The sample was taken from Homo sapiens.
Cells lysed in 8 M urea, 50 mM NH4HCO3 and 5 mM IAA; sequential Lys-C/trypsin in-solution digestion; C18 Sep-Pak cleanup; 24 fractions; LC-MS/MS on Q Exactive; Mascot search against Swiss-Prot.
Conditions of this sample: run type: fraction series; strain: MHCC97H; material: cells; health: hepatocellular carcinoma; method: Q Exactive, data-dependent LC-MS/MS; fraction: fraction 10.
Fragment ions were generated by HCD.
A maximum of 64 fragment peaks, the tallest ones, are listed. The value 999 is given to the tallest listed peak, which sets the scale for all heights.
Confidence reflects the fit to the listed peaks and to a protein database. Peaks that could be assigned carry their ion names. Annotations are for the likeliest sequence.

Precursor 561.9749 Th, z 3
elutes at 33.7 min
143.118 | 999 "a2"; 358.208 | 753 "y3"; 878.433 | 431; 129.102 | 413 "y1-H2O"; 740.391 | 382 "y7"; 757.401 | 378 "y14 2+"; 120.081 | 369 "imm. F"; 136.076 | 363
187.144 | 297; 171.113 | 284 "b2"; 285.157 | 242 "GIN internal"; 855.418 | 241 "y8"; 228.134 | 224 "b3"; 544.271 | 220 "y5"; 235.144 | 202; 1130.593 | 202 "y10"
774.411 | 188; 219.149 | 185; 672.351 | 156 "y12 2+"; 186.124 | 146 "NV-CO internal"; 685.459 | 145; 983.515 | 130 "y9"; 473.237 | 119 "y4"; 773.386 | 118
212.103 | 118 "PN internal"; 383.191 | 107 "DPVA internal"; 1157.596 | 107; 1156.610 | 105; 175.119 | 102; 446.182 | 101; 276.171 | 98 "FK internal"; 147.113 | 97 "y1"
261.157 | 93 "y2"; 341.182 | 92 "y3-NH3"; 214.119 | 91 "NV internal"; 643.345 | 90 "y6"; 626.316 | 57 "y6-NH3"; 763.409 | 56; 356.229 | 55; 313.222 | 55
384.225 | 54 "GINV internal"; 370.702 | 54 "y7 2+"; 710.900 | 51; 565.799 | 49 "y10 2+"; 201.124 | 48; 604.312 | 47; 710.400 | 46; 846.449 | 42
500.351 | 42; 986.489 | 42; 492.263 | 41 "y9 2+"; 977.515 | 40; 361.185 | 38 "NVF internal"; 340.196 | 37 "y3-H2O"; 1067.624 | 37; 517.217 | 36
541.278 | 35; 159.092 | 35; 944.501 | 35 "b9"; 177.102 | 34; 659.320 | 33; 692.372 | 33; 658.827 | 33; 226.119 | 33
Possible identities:
  GLGINVFKDPVADPNK (99%)
Chemical formula: C76H122N20O23
Calculated mass: 1682.8992 Da
Mass error: +2.2 ppm
Matched intensity: 67%
Neutral mass: 1682.903 Da
Order not fixed by the main ion series: G1-L2, N5-V6